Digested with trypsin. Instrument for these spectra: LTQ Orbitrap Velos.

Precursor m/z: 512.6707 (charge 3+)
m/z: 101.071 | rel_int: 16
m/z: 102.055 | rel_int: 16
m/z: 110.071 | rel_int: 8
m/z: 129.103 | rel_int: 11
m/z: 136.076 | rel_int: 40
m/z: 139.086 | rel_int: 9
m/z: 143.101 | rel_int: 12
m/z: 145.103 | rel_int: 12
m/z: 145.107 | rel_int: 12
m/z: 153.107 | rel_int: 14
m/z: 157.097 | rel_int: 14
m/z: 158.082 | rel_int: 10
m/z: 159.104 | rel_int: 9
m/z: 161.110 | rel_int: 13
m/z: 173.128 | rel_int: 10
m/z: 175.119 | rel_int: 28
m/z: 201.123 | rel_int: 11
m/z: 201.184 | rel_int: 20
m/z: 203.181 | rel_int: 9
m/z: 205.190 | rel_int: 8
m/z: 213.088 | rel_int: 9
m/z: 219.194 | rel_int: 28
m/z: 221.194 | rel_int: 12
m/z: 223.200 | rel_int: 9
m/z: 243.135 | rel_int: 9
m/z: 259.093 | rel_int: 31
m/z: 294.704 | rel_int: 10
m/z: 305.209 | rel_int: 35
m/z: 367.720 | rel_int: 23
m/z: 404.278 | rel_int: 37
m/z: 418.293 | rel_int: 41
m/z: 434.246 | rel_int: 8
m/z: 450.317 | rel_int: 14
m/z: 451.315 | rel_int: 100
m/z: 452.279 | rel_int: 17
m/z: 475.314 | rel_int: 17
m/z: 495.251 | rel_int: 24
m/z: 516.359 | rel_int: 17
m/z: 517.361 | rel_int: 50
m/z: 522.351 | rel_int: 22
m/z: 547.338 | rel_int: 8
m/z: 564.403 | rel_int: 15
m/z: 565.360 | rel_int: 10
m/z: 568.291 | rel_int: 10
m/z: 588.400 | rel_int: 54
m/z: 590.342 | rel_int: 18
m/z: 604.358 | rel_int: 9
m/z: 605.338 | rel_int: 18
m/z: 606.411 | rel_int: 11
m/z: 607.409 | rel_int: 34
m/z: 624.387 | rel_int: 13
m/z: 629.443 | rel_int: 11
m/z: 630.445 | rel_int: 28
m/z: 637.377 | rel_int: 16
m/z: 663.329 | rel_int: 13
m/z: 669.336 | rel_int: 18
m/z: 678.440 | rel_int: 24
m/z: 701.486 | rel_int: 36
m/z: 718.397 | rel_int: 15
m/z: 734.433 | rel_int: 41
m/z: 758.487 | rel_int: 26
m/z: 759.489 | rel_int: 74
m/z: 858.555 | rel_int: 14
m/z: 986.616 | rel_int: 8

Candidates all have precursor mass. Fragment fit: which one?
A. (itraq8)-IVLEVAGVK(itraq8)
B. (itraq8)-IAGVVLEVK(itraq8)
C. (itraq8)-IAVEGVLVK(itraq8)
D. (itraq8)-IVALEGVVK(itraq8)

Option: A; peptide: (itraq8)-IVLEVAGVK(itraq8).

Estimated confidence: 99%
Identified fragments: Imm-E 102.06; whole tag 305.21; b1 418.29; y1 451.32; b2 517.36; y3 607.41; b3 630.45; y4 678.44; b4 759.49; b5 858.56; b7 986.62